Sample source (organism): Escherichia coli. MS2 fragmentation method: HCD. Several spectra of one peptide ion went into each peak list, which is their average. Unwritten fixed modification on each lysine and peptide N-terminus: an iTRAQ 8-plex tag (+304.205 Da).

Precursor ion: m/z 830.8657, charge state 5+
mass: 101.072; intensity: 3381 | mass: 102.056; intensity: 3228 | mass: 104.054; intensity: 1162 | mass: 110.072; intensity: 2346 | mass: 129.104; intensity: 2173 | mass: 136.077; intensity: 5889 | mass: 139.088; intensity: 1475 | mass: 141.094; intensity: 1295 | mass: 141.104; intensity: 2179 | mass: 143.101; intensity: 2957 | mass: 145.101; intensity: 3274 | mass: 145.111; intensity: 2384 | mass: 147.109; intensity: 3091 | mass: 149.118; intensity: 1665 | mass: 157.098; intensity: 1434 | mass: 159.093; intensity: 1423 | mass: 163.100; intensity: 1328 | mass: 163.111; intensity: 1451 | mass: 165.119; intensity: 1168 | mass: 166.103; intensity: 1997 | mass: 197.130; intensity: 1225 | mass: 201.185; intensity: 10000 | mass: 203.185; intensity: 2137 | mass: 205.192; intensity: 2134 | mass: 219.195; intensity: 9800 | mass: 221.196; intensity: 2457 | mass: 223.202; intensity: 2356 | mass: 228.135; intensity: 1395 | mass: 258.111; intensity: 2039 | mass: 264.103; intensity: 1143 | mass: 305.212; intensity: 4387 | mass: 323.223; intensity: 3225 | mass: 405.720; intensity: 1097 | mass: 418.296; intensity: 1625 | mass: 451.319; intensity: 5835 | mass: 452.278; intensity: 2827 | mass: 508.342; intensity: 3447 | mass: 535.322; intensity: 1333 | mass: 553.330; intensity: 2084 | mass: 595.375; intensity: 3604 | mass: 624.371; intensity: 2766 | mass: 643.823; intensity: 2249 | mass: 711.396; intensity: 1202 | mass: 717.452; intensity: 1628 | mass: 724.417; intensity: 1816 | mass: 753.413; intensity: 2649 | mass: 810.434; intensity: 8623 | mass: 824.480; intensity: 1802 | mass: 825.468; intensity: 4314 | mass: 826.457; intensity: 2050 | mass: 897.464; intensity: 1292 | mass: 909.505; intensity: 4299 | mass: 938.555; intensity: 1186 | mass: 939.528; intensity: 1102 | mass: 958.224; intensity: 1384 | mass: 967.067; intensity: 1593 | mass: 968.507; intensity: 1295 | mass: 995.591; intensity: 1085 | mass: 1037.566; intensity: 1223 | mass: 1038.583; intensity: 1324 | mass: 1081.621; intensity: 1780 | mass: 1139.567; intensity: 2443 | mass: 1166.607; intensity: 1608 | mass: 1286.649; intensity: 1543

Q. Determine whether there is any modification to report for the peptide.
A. None to report.

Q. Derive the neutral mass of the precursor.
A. Result 4149.292 Da; calc: (m/z − 1.00728) × 5.

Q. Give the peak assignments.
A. 451.319 y1 +K, 508.342 y2 +G, 595.375 y3 +S, 724.417 y4 +E, 825.468 y5 +T, 938.555 y6 +I, 824.480 y9++ +KNY, 967.067 y12++ +ATL, 995.591 y18+++, 1038.583 y19+++ +E, 452.278 b1 +F, 553.330 b2 +T, 624.371 b3 +A, 753.413 b4 +E, 810.434 b5 +G, 909.505 b6 +V, 1037.566 b7 +Q, 1166.607 b8 +E, 535.322 b2-H2O, 258.111 internal AEG, 711.396 internal DYK, 101.072 imm. Q, 102.056 imm. E, 136.077 imm. Y, 305.212 tag ion, 826.457 y5 13C

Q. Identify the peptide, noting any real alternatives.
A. FTAEGVQEIDYKDIATLKNYITESGK, near certain, 99%